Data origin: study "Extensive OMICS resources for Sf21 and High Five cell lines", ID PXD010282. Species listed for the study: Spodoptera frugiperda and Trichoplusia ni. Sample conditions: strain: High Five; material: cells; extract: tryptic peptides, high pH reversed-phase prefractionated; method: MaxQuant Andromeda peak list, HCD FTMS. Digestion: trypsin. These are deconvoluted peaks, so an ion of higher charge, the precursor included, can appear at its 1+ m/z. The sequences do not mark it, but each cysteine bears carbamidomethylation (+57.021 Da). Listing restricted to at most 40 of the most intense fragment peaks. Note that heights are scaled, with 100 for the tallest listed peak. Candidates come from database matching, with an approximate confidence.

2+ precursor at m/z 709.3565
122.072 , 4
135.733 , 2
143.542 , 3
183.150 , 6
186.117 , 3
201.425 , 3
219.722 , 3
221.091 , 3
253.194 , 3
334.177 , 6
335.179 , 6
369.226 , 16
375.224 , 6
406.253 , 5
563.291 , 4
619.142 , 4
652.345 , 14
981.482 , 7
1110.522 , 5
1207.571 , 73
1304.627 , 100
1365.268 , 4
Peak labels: y3 +PPR 369.226 | y6 +PGE 652.345 | y9 +NNT 981.482 | y10 +E 1110.522 | y11 +P 1207.571 | y12 +P 1304.627 | a2 183.150
ID: LPPENNTPGEPPR
Match probability: 99%
Formula: C61H96N18O21
Error: -0.9 ppm
Matched intensity: 79%
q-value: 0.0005
From protein: Uncharacterized protein LOC113493035 (LOC113493035, A0A7E5VE98)
Position in protein: 1475-1487
Species: Trichoplusia ni
Precursor neutral mass: 1416.698 Da